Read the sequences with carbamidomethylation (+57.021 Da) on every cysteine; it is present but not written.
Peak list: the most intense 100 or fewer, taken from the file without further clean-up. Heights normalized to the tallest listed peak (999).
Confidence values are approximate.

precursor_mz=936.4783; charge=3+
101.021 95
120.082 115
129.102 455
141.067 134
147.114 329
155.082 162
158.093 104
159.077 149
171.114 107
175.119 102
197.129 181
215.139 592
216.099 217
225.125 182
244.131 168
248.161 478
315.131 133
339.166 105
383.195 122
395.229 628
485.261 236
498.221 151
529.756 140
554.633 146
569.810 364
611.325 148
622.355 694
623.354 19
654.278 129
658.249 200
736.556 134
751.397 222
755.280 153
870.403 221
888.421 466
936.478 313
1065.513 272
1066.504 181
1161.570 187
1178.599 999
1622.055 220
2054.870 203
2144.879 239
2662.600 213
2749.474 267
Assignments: 147.114 = y1 +K | 248.161 = y2 +T | 395.229 = y3 +F | 622.355 = y5 +NL | 751.397 = y6 +E | 1065.513 = y9 +ENA | 1178.599 = y10 +L | 888.421 = b8 | 129.102 = y1-H2O | 1161.570 = y10-NH3 | 225.125 = b2-H2O | 383.195 = b4-H2O | 498.221 = b5-H2O | 658.249 = b6-H2O | 870.403 = b8-H2O | 215.139 = a2 | 936.478 = precursor+++ | 141.067 = internal GT-H2O | 159.077 = internal GT | 171.114 = internal LG | 216.099 = internal TGG | 244.131 = internal SGV | 315.131 = internal ENA | 120.082 = imm(F) | 623.354 = y5 13C
Call: ELGTDCLVVATGGLSGVLENAENLFTK
Assignment confidence: highly likely
Also possible: n/a
Mods: only the fixed ones; Elemental formula: C121H199N31O43S; Monoisotopic mass: 2806.4059 Da; Mass error: +2.6 ppm; Share of listed intensity explained: 68%; Bond coverage: 8 of 26; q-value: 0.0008; Precursor neutral mass: 2806.413 Da; Residues the ladder does not order: E1-V8, V9-V17, E19-A21, N23-L24

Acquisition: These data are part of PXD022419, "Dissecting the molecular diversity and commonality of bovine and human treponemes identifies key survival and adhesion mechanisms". The sample: material: cell pellet. Enzyme used for proteolysis: trypsin. The measurements were made on Q Exactive.